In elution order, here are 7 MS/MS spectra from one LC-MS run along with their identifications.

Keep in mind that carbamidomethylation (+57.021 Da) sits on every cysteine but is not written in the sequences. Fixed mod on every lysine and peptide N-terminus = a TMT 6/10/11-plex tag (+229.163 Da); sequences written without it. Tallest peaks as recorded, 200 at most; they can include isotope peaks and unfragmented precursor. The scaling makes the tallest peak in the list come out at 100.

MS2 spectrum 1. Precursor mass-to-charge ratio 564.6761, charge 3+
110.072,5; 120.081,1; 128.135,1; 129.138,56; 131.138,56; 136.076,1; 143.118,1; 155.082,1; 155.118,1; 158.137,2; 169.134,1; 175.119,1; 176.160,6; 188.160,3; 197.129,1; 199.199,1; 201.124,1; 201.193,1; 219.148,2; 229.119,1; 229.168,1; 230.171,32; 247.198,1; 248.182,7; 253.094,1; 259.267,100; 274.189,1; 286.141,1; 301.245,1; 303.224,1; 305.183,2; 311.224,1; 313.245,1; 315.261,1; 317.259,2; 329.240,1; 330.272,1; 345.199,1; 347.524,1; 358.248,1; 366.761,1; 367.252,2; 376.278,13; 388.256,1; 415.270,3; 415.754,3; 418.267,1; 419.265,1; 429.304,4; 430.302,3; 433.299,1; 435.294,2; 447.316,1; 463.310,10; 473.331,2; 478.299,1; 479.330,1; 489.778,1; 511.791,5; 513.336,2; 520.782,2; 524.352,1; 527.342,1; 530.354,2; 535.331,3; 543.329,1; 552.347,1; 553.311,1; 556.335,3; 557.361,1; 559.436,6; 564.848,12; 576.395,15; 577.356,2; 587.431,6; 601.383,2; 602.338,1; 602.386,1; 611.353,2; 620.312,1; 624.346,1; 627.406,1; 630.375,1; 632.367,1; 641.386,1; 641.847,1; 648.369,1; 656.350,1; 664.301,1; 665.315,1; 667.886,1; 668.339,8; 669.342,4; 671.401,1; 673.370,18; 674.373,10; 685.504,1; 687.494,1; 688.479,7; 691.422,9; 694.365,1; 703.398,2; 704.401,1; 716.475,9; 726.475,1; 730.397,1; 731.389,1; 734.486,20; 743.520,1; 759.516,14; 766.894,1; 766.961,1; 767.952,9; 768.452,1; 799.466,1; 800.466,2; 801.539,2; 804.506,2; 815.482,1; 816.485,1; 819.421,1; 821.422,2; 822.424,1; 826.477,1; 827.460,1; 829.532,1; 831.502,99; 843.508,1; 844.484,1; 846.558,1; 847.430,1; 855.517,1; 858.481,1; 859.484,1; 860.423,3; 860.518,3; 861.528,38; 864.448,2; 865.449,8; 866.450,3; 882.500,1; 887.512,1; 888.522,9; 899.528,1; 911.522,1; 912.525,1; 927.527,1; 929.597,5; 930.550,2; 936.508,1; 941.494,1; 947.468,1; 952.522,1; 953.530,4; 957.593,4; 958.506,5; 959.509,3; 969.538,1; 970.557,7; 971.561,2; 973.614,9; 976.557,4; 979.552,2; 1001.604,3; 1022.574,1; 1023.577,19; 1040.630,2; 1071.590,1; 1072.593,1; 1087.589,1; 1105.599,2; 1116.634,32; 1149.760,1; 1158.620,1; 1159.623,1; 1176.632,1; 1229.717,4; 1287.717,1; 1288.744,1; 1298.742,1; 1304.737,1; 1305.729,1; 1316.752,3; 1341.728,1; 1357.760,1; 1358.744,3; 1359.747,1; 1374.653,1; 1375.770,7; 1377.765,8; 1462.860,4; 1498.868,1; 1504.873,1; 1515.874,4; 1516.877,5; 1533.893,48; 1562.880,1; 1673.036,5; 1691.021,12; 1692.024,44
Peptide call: KEN(deam)GIDLSK (99%)
Error: -0.5 ppm; Intensity explained: 47%; Backbone bonds with an ion: 8 of 8; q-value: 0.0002; Source protein: Chaperone protein DnaK (dnaK, P17820)
Assigned peaks:
ion	m/z
reporter ion	128.135
reporter ion	129.138
reporter ion	131.138
cleaved tag	230.171
int. N(deam)GI	286.141
y1+	376.278
y2+	463.310
a1+	559.436
y3+	576.395
b1+	587.431
a2+	688.479
y4+	691.422
b2+	716.475
y5+	804.506
b3+	831.502
y6+	861.528
b4+	888.522
a5+	973.614
y7+	976.557
b5+	1001.604
y8-H2O+	1087.589
y8+	1105.599
b6+	1116.634
b7+	1229.717
b8-H2O+	1298.742
b8+	1316.752
precursor+	1692.024

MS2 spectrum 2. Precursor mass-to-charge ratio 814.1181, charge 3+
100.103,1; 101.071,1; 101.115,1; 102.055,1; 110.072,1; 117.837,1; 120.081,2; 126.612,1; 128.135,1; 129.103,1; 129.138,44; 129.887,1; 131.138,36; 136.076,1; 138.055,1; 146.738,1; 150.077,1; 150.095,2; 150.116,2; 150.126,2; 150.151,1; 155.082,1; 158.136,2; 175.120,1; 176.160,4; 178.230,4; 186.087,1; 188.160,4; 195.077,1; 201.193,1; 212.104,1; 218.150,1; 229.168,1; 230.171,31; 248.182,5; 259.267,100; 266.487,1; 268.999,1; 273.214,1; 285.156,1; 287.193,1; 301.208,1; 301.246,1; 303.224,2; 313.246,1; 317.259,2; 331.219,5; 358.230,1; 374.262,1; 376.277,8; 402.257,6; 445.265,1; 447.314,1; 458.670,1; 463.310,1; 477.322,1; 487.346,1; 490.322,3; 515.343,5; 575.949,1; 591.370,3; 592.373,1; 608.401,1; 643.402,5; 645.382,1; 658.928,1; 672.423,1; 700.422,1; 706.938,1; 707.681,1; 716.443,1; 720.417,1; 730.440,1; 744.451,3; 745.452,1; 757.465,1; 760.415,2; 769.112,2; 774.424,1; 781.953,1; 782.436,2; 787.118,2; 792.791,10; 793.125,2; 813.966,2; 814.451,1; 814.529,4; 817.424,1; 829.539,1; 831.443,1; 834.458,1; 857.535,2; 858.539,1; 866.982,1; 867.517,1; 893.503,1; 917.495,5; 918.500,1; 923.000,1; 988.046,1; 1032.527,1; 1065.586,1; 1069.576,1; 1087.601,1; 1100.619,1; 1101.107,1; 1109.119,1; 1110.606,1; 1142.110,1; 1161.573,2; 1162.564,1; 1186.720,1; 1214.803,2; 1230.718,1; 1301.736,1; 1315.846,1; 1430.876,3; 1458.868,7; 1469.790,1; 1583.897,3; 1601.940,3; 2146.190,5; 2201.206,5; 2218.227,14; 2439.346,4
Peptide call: TALQTIKEDM(ox)NETNK picked at isotope +1 (99%)
Intensity explained: 44%; Backbone bonds with an ion: 14 of 14; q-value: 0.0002; Source protein: Sodium, potassium, lithium and rubidium/H(+) antiporter (nhaK, O32212)
Assigned peaks:
ion	m/z
immonium Q	101.071
immonium E	102.055
reporter ion	128.135
reporter ion	129.138
reporter ion	131.138
cleaved tag	230.171
a1+	303.224
b1+	331.219
a2+	374.262
y1+	376.277
b2+	402.257
a3+	487.346
y2+	490.322
b3+	515.343
y3+	591.370
y3+ iso1	592.373
b4+	643.402
b8++	672.423
y4+	720.417
b5+	744.451
b5+ iso1	745.452
y5-NH3+	817.424
a6+	829.539
y5+	834.458
b6+	857.535
b6+ iso1	858.539
y6-CH4SO+	917.495
y6-CH4SO+ iso1	918.500
y7-CH4SO+	1032.527
y8-CH4SO+	1161.573
b7+	1214.803
a9+	1430.876
b9+	1458.868
precursor+	2439.346

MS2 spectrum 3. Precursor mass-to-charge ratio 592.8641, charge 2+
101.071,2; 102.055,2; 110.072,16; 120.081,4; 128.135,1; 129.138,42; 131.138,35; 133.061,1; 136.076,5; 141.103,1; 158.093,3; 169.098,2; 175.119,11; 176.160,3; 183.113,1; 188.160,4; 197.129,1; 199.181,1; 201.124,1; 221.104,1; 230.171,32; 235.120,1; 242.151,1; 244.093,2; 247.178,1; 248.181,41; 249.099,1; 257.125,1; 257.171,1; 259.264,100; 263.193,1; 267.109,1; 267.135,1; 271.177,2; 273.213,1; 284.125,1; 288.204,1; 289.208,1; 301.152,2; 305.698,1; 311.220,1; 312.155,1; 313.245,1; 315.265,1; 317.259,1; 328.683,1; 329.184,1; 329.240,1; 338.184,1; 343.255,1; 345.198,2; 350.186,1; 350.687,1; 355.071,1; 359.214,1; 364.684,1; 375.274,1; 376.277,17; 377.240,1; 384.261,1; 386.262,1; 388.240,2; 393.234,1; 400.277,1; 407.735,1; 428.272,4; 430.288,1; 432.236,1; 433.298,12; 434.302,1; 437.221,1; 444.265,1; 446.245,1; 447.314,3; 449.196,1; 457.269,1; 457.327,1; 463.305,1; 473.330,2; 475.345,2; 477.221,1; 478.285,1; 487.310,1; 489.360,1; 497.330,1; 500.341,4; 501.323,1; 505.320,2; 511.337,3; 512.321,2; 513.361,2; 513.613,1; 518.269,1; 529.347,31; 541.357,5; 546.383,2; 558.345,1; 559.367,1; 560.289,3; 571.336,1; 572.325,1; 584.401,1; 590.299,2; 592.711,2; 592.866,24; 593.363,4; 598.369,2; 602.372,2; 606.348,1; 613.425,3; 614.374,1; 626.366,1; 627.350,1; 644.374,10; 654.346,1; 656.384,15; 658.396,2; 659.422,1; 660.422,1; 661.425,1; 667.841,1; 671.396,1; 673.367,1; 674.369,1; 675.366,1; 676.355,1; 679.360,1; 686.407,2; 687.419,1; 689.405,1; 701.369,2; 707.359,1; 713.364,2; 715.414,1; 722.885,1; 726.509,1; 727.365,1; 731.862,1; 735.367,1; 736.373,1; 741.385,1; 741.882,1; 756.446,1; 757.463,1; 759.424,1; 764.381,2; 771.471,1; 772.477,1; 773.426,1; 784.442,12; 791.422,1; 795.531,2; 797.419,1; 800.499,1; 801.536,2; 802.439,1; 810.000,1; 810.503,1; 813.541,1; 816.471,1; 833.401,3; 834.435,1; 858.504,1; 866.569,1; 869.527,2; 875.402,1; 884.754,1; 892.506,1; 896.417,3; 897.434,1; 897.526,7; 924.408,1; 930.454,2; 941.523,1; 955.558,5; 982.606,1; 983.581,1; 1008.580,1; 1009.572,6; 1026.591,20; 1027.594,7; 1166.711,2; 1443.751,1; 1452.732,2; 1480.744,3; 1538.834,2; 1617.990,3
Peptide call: PTIN(deam)QLIR (99%)
Error: +0.7 ppm; Intensity explained: 39%; Backbone bonds with an ion: 7 of 7; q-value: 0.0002; Source protein: Small ribosomal subunit protein uS12 (rpsL, P21472)
Assigned peaks:
ion	m/z
immonium Q	101.071
reporter ion	128.135
reporter ion	129.138
reporter ion	131.138
y1-NH3+	158.093
y1+	175.119
cleaved tag	230.171
y2-NH3+	271.177
y2+	288.204
y2+ iso1	289.208
y3-NH3+	384.261
a2+	400.277
b2+	428.272
y4-H2O+	511.337
y4-NH3+	512.321
a3+	513.361
y4+	529.347
b3+	541.357
precursor++	592.866
precursor++ iso1	593.363
y5-NH3+	627.350
y5+	644.374
b4+	656.384
a5+	756.446
y6+	757.463
b5+	784.442
y7+	858.504
a6+	869.527
b6+	897.526

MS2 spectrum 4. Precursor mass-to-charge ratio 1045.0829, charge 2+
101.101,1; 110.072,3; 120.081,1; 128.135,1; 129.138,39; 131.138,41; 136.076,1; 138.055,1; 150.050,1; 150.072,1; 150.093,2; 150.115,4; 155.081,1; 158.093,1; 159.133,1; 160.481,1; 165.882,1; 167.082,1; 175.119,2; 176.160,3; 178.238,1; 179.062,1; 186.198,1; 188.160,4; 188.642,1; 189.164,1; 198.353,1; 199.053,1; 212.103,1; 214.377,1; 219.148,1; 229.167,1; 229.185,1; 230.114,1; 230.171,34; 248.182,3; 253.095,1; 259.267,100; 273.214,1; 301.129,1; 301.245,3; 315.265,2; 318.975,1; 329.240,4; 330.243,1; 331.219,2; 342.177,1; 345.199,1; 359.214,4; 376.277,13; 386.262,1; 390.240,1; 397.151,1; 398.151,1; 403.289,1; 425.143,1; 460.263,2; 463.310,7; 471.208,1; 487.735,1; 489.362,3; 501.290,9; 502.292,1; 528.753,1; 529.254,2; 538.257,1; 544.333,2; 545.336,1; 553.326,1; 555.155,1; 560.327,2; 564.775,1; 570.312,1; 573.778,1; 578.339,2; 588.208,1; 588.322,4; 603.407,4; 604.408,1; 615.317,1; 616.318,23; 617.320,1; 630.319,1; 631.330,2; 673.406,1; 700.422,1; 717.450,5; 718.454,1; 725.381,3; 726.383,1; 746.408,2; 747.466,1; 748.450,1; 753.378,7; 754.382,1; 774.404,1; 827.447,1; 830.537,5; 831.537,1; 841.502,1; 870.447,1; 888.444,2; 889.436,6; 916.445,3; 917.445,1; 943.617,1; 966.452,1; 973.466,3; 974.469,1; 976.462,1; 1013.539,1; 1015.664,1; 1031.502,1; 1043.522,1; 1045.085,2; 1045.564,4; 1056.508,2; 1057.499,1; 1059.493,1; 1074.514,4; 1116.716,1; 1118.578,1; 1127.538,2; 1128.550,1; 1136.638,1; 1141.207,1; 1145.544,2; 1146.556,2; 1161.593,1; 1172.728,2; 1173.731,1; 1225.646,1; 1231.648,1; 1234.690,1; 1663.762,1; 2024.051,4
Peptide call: VGDDHYGTAILNNLK picked at isotope +1 (99%)
Intensity explained: 53%; Backbone bonds with an ion: 14 of 14; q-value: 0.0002; Source protein: Ribokinase (rbsK, P36945)
Assigned peaks:
ion	m/z
immonium H	110.072
reporter ion	128.135
reporter ion	129.138
reporter ion	131.138
immonium Y	136.076
int. GTA-H2O	212.103
int. GTA	230.114
cleaved tag	230.171
a1+	301.245
b1+	329.240
b1+ iso1	330.243
int. LNN	342.177
y1+	376.277
b2+	386.262
int. GDDH	425.143
y2+	489.362
b3+	501.290
b3+ iso1	502.292
b8-H2O++	528.753
b8-H2O++ iso1	529.254
a4+	588.322
y3+	603.407
y3+ iso1	604.408
b4+	616.318
b4+ iso1	617.320
y4-NH3+	700.422
y4+	717.450
y4+ iso1	718.454
a5+	725.381
a5+ iso1	726.383
b5+	753.378
b5+ iso1	754.382
y5+	830.537
y5+ iso1	831.537
a6+	888.444
b6+	916.445
b6+ iso1	917.445
y6+	943.617
b7+	973.466
b7+ iso1	974.469
b8-H2O+	1056.508
b8+	1074.514
b9-H2O+	1127.538
b9-H2O+ iso1	1128.550
b9+	1145.544
b9+ iso1	1146.556
y9+	1172.728
y9+ iso1	1173.731

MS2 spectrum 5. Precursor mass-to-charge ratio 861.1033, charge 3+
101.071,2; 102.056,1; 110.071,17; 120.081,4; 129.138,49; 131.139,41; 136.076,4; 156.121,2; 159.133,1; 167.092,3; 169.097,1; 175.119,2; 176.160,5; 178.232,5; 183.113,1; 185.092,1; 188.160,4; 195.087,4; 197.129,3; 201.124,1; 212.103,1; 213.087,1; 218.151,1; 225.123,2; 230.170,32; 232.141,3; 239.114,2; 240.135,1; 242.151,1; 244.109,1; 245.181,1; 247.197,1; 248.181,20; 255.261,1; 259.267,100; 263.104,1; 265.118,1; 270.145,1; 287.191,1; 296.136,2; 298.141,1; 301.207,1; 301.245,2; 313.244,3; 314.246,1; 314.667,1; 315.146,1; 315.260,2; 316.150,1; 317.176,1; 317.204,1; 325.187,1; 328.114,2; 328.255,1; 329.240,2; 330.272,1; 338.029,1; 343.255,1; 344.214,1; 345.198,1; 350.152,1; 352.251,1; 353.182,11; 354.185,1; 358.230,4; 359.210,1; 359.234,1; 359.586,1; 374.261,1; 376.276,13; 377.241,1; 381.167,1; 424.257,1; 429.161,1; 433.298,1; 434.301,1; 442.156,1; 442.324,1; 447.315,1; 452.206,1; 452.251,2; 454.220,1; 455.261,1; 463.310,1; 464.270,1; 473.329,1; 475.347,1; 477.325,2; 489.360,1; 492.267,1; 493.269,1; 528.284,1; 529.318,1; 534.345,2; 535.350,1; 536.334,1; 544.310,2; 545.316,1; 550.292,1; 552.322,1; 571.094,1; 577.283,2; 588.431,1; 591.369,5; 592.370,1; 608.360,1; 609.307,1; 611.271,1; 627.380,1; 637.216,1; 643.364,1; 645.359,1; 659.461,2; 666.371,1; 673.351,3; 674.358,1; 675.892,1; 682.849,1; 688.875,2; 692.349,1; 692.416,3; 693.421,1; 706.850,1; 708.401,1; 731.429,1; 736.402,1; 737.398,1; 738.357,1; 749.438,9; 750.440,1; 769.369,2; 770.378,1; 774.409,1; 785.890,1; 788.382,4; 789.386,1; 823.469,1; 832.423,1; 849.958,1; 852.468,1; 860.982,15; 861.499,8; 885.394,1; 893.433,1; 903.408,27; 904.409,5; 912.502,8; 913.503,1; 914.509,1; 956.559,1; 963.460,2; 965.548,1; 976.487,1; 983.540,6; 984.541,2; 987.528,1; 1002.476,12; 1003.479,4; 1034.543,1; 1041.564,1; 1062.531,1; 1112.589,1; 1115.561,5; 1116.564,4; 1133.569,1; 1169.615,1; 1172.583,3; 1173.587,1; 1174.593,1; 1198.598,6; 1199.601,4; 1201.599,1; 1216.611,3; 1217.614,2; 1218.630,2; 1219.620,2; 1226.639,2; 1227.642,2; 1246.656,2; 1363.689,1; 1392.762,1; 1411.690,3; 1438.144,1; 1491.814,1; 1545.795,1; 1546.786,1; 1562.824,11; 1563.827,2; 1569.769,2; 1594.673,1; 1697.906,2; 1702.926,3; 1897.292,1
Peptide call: QWEDDVLTHGWAYGTGGTK picked at isotope +2 (99%)
Intensity explained: 47%; Backbone bonds with an ion: 18 of 18; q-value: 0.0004; Source protein: Uncharacterized NAD(P)H oxidoreductase YrkL (yrkL, P54439)
Assigned peaks:
ion	m/z
immonium Q	101.071
immonium E	102.056
immonium H	110.071
reporter ion	129.138
reporter ion	131.139
immonium Y	136.076
cleaved tag	230.170
int. THG	296.136
int. GWA	315.146
int. GWA iso1	316.150
b1+	358.230
b1+ iso1	359.234
y1+	376.276
int. HGW	381.167
int. HGWA	452.206
y2+	477.325
y3+	534.345
y3+ iso1	535.350
b2+	544.310
b2+ iso1	545.316
y4+	591.369
y4+ iso1	592.370
a3+	645.359
b3+	673.351
b3+ iso1	674.358
y5+	692.416
y5+ iso1	693.421
y6-H2O+	731.429
y6+	749.438
y6+ iso1	750.440
b4+	788.382
b4+ iso1	789.386
b5-H2O+	885.394
b5+	903.408
b5+ iso1	904.409
y7+	912.502
y7+ iso1	913.503
y7+ iso2	914.509
y8+	983.540
y8+ iso1	984.541
b6+	1002.476
b6+ iso1	1003.479
b7+	1115.561
b7+ iso1	1116.564
y9+	1169.615
b8-H2O+	1198.598
b8-H2O+ iso1	1199.601
b8+	1216.611
b8+ iso1	1217.614
y10+	1226.639
y10+ iso1	1227.642
y11+	1363.689

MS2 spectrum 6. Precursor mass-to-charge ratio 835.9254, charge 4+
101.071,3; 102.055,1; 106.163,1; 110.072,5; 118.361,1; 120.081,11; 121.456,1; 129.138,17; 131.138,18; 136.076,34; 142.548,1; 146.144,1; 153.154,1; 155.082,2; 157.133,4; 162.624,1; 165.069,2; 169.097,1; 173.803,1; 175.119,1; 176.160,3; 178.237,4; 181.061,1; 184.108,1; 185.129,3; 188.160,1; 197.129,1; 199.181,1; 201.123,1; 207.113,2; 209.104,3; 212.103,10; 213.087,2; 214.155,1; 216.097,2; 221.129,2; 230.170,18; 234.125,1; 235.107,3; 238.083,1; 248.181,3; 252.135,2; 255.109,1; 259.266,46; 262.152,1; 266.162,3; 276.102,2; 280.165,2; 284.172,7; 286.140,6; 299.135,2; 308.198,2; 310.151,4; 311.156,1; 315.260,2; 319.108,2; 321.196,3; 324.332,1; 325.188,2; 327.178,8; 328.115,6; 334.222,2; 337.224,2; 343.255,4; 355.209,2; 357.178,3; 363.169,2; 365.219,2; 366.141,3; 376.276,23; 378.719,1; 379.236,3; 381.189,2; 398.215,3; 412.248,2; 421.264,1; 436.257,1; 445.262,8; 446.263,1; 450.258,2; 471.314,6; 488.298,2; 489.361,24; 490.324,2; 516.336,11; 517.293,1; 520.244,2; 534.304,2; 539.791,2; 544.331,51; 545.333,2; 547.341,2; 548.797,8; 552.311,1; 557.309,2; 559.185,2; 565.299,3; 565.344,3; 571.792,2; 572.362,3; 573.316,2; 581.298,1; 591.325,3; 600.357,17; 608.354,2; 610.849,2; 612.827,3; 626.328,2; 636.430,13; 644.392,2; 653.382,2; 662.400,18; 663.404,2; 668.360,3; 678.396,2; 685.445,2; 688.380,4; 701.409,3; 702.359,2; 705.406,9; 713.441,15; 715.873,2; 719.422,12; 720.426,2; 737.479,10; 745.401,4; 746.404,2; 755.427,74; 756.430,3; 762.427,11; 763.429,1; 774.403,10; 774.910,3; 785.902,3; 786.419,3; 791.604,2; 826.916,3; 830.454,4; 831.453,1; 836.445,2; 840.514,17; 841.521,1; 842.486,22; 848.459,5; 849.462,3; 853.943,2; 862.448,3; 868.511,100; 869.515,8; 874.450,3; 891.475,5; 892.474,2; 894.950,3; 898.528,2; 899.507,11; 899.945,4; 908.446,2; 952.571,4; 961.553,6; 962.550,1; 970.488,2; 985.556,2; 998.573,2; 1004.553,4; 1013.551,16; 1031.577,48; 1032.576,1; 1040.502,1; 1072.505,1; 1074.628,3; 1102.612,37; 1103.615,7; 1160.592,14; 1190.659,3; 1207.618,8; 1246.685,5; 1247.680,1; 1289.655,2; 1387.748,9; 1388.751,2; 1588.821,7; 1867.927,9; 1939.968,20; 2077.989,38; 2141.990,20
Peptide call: LQELEGNM(ox)QIAASYPDDVFSQTFLK plus a sodium ion in place of a proton (+21.982 Da), site not determined (90%)
Source protein: Spore coat protein S (cotS, P46914)
Assigned peaks:
ion	m/z
immonium Q	101.071
immonium E	102.055
immonium F	120.081
reporter ion	129.138
reporter ion	131.138
immonium Y	136.076
cleaved tag	230.170
a1+	315.260
int. GNM(ox)	319.108
b1+	343.255
int. FSQ	363.169
y1+	376.276
b2+	471.314
y2+	489.361
a3+	572.362
b3+	600.357
y3+	636.430
y9++	668.360
a4+	685.445
b4+	713.441
y4+	737.479
y11++	774.403
y11++ iso1	774.910
b5+	842.486
b6+	899.507
y6+	952.571
y15++	970.488
a7+	985.556
b7+	1013.551
b8+	1160.592
y15+	1939.968

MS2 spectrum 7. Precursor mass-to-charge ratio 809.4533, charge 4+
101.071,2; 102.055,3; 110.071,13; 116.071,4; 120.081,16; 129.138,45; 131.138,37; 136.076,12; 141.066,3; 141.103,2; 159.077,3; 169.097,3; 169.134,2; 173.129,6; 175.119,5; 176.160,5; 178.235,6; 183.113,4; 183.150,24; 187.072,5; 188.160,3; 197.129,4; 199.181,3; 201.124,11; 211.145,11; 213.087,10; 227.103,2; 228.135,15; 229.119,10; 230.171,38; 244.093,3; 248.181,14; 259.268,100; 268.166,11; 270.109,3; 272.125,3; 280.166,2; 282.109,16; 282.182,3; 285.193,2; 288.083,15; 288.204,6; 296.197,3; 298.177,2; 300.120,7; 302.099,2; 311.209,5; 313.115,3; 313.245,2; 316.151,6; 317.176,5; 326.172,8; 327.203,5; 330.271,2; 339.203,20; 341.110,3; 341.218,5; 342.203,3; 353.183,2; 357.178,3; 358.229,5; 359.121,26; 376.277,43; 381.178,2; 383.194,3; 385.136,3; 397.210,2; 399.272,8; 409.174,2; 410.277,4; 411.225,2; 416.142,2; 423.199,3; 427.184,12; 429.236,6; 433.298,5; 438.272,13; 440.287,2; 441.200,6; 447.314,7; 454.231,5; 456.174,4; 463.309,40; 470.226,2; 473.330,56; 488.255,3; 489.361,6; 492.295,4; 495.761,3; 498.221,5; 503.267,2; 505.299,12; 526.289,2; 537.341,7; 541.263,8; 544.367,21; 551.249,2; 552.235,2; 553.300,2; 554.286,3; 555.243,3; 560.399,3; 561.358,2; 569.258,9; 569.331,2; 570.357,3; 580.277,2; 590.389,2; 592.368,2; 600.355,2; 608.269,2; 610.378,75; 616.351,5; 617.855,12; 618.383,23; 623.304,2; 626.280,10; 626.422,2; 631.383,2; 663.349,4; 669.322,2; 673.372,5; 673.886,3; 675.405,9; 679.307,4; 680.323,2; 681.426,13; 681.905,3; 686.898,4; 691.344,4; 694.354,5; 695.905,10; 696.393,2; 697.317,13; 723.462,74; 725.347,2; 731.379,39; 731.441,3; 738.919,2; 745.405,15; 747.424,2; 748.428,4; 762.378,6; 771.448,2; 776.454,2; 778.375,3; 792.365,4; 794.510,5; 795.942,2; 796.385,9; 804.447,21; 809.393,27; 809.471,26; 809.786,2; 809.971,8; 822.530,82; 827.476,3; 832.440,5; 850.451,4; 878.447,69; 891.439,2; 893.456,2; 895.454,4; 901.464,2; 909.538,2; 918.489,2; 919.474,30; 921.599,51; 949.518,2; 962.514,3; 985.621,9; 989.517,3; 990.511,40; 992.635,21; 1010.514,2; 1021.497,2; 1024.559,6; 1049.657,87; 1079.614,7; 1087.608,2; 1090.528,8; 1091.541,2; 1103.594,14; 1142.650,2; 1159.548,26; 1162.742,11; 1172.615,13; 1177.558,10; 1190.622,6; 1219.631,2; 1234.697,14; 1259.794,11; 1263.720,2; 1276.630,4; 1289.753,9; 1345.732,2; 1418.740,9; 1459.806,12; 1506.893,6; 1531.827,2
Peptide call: QFIGEN(deam)ALSIDLINIEPLDDLHAPK (90%)
Error: +7.8 ppm; Intensity explained: 29%; Backbone bonds with an ion: 22 of 24; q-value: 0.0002; Source protein: Arginine decarboxylase (speA, P21885)
Assigned peaks:
ion	m/z
immonium Q	101.071
immonium E	102.055
immonium H	110.071
immonium F	120.081
reporter ion	129.138
reporter ion	131.138
cleaved tag	230.171
int. GEN(deam)	302.099
int. SID	316.151
int. PLD	326.172
y4++	341.218
int. IDL	342.203
int. NIE	357.178
b1+	358.229
y1+	376.277
int. LSID	429.236
int. PLDD	441.200
int. NIEP	454.231
y2+	473.330
b2+	505.299
y3+	544.367
int. PLDDL	554.286
y8++	569.331
a3+	590.389
y9++	617.855
b3+	618.383
y10-H2O++	673.372
b4+	675.405
y4+	681.426
int. PLDDLH	691.344
y11++	738.919
a5+	776.454
y5+	794.510
y12++	795.942
b5+	804.447
b6-H2O+	901.464
y6+	909.538
b6+	919.474
a7+	962.514
b7+	990.511
y7+	1024.559
b8+	1103.594
b9-H2O+	1172.615
b9+	1190.622
y9+	1234.697
y10-H2O+	1345.732
b11+	1418.740
y11-NH3+	1459.806
b12+	1531.827

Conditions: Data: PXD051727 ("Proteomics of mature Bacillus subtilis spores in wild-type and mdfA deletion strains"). In terms of species, the sample is from Bacillus subtilis PY79. The sample: strain: PY79; material: mature spores; extract: high pH reversed-phase peptide fraction; fraction: 4. For digestion, trypsin was used. MS used: Orbitrap Fusion.